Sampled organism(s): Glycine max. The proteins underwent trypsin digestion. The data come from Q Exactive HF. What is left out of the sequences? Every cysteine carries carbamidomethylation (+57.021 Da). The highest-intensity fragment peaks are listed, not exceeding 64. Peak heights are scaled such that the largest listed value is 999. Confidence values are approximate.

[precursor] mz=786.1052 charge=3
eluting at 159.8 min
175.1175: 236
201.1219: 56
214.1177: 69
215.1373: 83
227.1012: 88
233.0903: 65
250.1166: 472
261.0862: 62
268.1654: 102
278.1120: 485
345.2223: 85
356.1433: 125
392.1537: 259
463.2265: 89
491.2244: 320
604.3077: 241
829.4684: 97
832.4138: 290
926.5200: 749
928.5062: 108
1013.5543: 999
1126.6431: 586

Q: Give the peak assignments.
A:
175.1175 y1
345.2223 y3
829.4684 y7
926.5200 y8
1013.5543 y9
1126.6431 y10
278.1120 b2
392.1537 b3
491.2244 b4
604.3077 b5
832.4138 b7
261.0862 b2-NH3
250.1166 a2
463.2265 a4
201.1219 int(LS)
214.1177 int(NV)
215.1373 int(TI)
227.1012 int(PE)
356.1433 int(PEE)

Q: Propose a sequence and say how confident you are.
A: NYNVIVEIATILSPEELLAVR
Confidence: high

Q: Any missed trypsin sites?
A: Count: 0.

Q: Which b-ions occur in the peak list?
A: b2, b3, b4, b5 and b7.

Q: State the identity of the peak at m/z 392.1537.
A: Ion b3 is the peak at m/z 392.1537: the first 3 residues (NYN), charge 1+.

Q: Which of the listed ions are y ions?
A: y1, y3, y7, y8, y9 and y10.